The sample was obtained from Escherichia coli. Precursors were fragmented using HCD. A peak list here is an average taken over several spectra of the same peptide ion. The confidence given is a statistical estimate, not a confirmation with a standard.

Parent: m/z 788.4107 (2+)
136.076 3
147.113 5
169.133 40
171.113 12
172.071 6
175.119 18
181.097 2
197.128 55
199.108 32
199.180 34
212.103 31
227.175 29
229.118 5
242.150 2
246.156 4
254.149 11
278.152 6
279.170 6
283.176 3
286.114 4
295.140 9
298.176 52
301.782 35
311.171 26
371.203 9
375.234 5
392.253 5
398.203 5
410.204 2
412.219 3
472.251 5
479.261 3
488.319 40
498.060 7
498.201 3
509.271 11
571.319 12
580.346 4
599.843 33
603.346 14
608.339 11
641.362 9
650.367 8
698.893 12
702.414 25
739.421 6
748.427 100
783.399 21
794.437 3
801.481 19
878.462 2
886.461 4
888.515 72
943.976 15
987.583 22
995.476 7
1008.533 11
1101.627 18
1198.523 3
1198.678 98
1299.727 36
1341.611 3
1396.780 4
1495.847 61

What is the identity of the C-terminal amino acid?
Arginine [R].

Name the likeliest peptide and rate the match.
* VPT[Phospho]PNVSVVDLTVR, probability 99%

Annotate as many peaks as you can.
1198.678 [y11], 888.515 [y8], 197.128 [b2], 169.133 [a2], 488.319 [y4], 599.843 [y11^2], 212.103 [internal PN], 311.171 [internal PNV], 702.414 [y6], 987.583 [y9], 801.481 [y7], 175.119 [y1], 1101.627 [y10], 603.346 [y5], 641.362 [y12-H3PO4^2], 739.421 [precursor-H3PO4^2], 398.203 [internal PNVS], 229.118 [internal DL], 375.234 [y3]